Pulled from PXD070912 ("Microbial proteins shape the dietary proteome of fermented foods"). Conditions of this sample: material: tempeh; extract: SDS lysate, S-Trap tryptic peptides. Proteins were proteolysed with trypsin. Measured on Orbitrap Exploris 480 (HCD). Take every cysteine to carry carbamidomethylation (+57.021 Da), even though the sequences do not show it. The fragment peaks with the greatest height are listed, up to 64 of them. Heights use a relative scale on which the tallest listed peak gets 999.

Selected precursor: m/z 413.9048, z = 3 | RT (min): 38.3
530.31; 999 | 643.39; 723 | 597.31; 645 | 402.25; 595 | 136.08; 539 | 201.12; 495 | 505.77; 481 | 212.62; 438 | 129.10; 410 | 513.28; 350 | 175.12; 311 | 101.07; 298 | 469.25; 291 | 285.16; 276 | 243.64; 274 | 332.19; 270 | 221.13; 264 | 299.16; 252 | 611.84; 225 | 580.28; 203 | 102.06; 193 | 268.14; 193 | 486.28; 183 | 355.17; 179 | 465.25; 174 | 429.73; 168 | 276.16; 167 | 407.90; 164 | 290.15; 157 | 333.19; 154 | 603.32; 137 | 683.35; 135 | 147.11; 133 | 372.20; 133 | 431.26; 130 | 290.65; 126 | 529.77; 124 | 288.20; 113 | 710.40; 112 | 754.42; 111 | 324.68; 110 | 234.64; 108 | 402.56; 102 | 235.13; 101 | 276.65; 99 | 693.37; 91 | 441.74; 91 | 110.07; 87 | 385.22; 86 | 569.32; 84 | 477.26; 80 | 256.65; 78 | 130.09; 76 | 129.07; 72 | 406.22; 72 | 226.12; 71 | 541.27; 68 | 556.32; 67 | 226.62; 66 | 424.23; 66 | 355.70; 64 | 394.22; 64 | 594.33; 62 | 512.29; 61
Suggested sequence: QRSPQLQNLR
Probability correct: 99%
Competing matches: none found
Molecular formula: C51H90N20O16 | Calculated mass: 1238.6844 Da | Intensity explained: 49% | Bonds covered: 8 of 9 | Neutral mass: 1238.693 Da | Residues the ladder does not order: R2-S3
Ion assignments: a1 = 101.07 | y1 = 175.12 | int PQ = 226.12 | b4-NH3(2+) = 226.62 | b4(2+) = 235.13 | y2 = 288.20 | b5-H2O(2+) = 290.15 | b5-NH3(2+) = 290.65 | b5(2+) = 299.16 | b3-NH3 = 355.17 | b6(2+) = 355.70 | b3 = 372.20 | y3-NH3 = 385.22 | y3 = 402.25 | precursor-H2O(3+) = 407.90 | b4 = 469.25 | y4-H2O = 512.29 | y4-NH3 = 513.28 | y4 = 530.31 | y9(2+) = 556.32 | a5 = 569.32 | b5-NH3 = 580.28 | b5 = 597.31 | y5 = 643.39 | b6-NH3 = 693.37 | b6 = 710.40 | y6-NH3 = 754.42